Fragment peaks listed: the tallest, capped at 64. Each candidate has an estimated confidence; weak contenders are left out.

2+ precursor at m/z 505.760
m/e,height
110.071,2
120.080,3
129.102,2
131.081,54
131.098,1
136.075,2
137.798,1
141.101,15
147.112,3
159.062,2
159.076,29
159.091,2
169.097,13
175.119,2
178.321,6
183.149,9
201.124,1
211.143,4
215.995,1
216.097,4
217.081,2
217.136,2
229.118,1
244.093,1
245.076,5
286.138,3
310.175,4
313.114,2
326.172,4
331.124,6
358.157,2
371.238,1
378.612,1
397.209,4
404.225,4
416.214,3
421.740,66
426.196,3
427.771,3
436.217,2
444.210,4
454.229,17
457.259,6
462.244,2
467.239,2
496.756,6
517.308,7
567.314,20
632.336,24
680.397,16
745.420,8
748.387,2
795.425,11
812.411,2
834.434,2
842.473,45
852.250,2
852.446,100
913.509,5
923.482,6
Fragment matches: [(147.11, "y1 +K"), (310.18, "y2 +Y"), (397.21, "y3 +S"), (454.23, "y4 +G"), (567.31, "y5 +L"), (680.40, "y6 +L"), (795.43, "y7 +N[Deamidated]"), (852.45, "y8 +G"), (923.48, "y9 +A"), (462.24, "y9 2+"), (159.08, "b2 +SA"), (216.10, "b3 +G"), (331.12, "b4 +N[Deamidated]"), (444.21, "b5 +L"), (129.10, "y1-H2O"), (436.22, "y4-H2O"), (834.43, "y8-H2O"), (313.11, "b4-H2O"), (426.20, "b5-H2O"), (131.08, "a2"), (416.21, "a5"), (496.76, "precursor-H2O 2+"), (201.12, "int(N[Deamidated]L-CO)"), (229.12, "int(N[Deamidated]L)"), (244.09, "int(AGN[Deamidated])"), (286.14, "int(GN[Deamidated]L)"), (136.08, "imm Y")]
Possible sequences:
1. SAGN[Deamidated]LLGSYK | 99%
Calculated monoisotopic mass: 1009.5080 Da
Intensity explained: 55%
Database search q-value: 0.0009
Order not fixed by the main ion series: none

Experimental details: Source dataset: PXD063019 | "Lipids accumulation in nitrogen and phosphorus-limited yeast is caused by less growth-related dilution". Organisms in this study: Yarrowia lipolytica and Rhodotorula toruloides. Sample details: strain: IFO0880; material: cells; method: label-free data-dependent acquisition, Orbitrap Fusion Lumos. Digestion protease: trypsin. Ions fragmented via HCD.